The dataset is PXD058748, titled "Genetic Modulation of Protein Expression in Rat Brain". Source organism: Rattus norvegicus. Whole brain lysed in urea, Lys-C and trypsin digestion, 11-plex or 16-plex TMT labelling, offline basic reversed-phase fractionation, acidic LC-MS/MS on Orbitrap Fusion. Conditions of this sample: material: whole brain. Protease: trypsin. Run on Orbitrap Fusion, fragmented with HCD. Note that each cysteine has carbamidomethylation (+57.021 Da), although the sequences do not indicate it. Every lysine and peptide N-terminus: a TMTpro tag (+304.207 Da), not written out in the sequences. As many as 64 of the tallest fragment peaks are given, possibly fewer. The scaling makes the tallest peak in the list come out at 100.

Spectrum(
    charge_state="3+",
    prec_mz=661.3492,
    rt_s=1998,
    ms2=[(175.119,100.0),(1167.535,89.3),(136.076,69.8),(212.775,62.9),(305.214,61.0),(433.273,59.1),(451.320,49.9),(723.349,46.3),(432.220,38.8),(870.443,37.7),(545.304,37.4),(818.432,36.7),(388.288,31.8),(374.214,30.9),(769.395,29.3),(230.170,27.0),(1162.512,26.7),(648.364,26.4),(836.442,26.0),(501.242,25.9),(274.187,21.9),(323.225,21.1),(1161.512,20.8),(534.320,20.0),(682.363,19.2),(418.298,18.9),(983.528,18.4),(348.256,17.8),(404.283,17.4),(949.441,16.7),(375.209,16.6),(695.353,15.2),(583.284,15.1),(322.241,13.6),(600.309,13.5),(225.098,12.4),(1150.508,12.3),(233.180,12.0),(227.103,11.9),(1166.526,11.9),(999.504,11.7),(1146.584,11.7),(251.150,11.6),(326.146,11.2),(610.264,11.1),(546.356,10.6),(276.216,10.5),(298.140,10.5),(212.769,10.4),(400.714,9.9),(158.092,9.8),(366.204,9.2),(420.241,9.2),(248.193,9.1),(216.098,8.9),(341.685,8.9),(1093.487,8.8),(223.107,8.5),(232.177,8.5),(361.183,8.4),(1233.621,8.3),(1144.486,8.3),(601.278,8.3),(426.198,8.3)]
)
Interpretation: QTNTSYLTSHLAADR, 99%
Formula: C78[13C]7H137N23[15N]2O29 | Share of listed intensity explained: 44% | Bond coverage: 13 of 14 | Protein's organism: Rattus norvegicus | Observed mass: 1981.026 Da | Residues the ladder does not order: A13-D14
Peak annotations: [(175.12, "y1"), (361.18, "y3"), (432.22, "y4"), (545.30, "y5"), (682.36, "y6"), (341.69, "y6 2+"), (769.40, "y7"), (870.44, "y8"), (983.53, "y9"), (1146.58, "y10"), (1233.62, "y11"), (433.27, "b1"), (534.32, "b2"), (648.36, "b3"), (836.44, "b5"), (999.50, "b6"), (158.09, "y1-NH3"), (818.43, "b5-H2O"), (326.15, "internal TSH"), (136.08, "imm(Y)"), (305.21, "whole tag")]